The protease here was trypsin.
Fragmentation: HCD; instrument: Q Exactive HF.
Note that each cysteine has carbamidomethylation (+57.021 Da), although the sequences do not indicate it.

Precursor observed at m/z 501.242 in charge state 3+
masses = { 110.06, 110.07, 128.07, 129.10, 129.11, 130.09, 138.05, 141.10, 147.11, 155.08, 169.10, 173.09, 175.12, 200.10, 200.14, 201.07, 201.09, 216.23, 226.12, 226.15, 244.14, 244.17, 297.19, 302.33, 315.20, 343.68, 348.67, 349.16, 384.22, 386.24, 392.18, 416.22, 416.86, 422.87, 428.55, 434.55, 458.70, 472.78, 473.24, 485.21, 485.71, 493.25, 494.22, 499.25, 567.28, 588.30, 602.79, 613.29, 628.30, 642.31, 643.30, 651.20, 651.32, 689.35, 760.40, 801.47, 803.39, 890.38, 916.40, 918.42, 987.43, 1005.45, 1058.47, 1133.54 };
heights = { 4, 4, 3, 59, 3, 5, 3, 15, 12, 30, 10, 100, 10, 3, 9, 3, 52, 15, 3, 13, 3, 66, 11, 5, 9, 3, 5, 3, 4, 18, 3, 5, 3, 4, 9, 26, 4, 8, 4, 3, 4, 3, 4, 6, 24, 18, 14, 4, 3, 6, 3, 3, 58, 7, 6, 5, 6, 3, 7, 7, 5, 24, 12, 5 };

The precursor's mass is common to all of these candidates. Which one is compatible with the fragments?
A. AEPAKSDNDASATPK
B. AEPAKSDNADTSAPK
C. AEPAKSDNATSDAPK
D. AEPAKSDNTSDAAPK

Option D. Match counts for b and y ions: 11 for A, 12 for B, 12 for C and 14 for D.

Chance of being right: 99%
Peak assignments: 129.10 is y1-H2O+; 130.09 is y1-NH3+; 141.10 is internal PA-CO; 147.11 is y1+; 169.10 is internal PA; 173.09 is a2+; 200.14 is internal AK; 201.09 is b2+; 226.15 is y2-H2O+; 244.17 is y2+; 297.19 is y3-H2O+; 315.20 is y3+; 384.22 is internal PAKS; 386.24 is y4+; 434.55 is y13+++; 494.22 is y10-H2O++; 499.25 is internal PAKSD; 567.28 is y11++; 588.30 is y6+; 602.79 is y12++; 613.29 is internal PAKSDN; 642.31 is y13-H2O++; 651.32 is y13++; 689.35 is y7+; 803.39 is y8+; 918.42 is y9+; 987.43 is y10-H2O+; 1005.45 is y10+; 1133.54 is y11+